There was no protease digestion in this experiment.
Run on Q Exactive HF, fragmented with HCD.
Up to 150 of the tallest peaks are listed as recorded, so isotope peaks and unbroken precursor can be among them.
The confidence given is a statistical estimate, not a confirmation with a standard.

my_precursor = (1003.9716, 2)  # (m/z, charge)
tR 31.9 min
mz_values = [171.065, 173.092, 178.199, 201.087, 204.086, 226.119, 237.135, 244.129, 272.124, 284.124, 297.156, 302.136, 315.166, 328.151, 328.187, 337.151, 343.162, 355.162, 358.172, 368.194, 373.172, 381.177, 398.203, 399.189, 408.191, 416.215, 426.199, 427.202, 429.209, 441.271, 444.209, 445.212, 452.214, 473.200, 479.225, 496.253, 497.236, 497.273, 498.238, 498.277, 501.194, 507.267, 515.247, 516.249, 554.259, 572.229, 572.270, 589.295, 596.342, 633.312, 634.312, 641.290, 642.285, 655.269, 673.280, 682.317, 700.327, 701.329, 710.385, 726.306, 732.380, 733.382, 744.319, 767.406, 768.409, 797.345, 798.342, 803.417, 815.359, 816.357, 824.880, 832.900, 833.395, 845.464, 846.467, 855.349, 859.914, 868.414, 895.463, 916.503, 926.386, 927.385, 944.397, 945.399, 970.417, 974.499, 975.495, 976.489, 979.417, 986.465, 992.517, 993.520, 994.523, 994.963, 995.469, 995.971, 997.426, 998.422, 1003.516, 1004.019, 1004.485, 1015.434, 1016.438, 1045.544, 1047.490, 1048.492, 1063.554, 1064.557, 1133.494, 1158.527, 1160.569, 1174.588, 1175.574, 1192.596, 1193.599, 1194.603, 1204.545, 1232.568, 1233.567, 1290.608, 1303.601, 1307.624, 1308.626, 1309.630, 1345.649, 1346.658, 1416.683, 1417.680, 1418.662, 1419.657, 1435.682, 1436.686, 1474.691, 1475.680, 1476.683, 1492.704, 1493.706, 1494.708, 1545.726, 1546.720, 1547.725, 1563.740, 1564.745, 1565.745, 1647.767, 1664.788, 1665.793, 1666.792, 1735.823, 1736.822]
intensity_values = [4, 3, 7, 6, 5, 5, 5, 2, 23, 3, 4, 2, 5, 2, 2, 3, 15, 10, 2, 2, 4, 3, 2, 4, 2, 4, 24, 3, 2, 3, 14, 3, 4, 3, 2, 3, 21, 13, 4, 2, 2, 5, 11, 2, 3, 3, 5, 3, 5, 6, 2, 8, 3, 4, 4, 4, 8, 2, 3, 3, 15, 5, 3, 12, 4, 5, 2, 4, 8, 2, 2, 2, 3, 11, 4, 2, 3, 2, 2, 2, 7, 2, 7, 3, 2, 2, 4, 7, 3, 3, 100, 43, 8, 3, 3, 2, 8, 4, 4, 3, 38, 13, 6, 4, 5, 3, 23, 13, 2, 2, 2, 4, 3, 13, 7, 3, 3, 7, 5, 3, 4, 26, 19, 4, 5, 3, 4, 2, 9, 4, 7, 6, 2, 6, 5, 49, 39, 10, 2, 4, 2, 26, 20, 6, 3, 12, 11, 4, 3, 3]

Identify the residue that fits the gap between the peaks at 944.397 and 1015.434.
It works out to 71.037, which fits alanine (A) (residue mass 71.037).

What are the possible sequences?
  AAEATAGQDEAPQGNVHVLE | 98%

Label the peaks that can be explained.
| m/z | ion |
|---|---|
| 173.092 | int AT |
| 201.087 | int AE |
| 226.119 | int PQ |
| 237.135 | int VH |
| 244.129 | a3 |
| 272.124 | b3 |
| 284.124 | int EAT-18 |
| 297.156 | int APQ |
| 302.136 | int EAT |
| 315.166 | a4 |
| 343.162 | b4 |
| 358.172 | int TAGQ |
| 373.172 | int AEAT |
| 416.215 | a5 |
| 426.199 | b5-18 |
| 427.202 | b5-18 13C |
| 444.209 | b5 |
| 445.212 | b5 13C |
| 496.253 | int PQGNV |
| 497.236 | b6-18 |
| 497.273 | y4 |
| 498.238 | b6-18 13C |
| 498.277 | y4 13C |
| 515.247 | b6 |
| 516.249 | b6 13C |
| 554.259 | b7-18 |
| 572.270 | b7 |
| 596.342 | y5 |
| 633.312 | int PQGNVH |
| 634.312 | int PQGNVH 13C |
| 682.317 | b8-18 |
| 700.327 | b8 |
| 701.329 | b8 13C |
| 710.385 | y6 |
| 767.406 | y7 |
| 768.409 | y7 13C |
| 797.345 | b9-18 |
| 798.342 | b9-18 13C |
| 815.359 | b9 |
| 816.357 | b9 13C |
| 832.900 | y16^2 |
| 833.395 | y16^2 13C |
| 868.414 | y17^2 |
| 895.463 | y8 |
| 926.386 | b10-18 |
| 927.385 | b10-18 13C |
| 944.397 | b10 |
| 945.399 | b10 13C |
| 974.499 | y9-18 |
| 975.495 | y9-17 |
| 992.517 | y9 |
| 993.520 | y9 13C |
| 994.523 | y9 13C2 |
| 994.963 | parent-18^2 |
| 995.469 | parent-18^2 13C |
| 995.971 | parent-18^2 13C2 |
| 997.426 | b11-18 |
| 998.422 | b11-18 13C |
| 1015.434 | b11 |
| 1016.438 | b11 13C |
| 1045.544 | y10-18 |
| 1063.554 | y10 |
| 1064.557 | y10 13C |
| 1174.588 | y11-18 |
| 1175.574 | y11-17 |
| 1192.596 | y11 |
| 1193.599 | y11 13C |
| 1194.603 | y11 13C2 |
| 1290.608 | y12-17 |
| 1307.624 | y12 |
| 1308.626 | y12 13C |
| 1309.630 | y12 13C2 |
| 1418.662 | y13-17 |
| 1419.657 | y13-17 13C |
| 1435.682 | y13 |
| 1436.686 | y13 13C |
| 1474.691 | y14-18 |
| 1475.680 | y14-17 |
| 1476.683 | y14-17 13C |
| 1492.704 | y14 |
| 1493.706 | y14 13C |
| 1494.708 | y14 13C2 |
| 1545.726 | y15-18 |
| 1546.720 | y15-17 |
| 1547.725 | y15-17 13C |
| 1563.740 | y15 |
| 1564.745 | y15 13C |
| 1565.745 | y15 13C2 |
| 1664.788 | y16 |
| 1665.793 | y16 13C |
| 1666.792 | y16 13C2 |
| 1735.823 | y17 |
| 1736.822 | y17 13C |

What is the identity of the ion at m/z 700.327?
At m/z 700.327: b8, corresponding to the first 8 residues (AAEATAGQ), charge 1+.

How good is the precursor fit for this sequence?
Error in ppm: -2.7 (calculated m/z 1003.9743).

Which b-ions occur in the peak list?
b3, b4, b5, b6, b7, b8, b9, b10 and b11.

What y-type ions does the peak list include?
y4, y5, y6, y7, y8, y9, y10, y11, y12, y13, y14, y15, y16 and y17.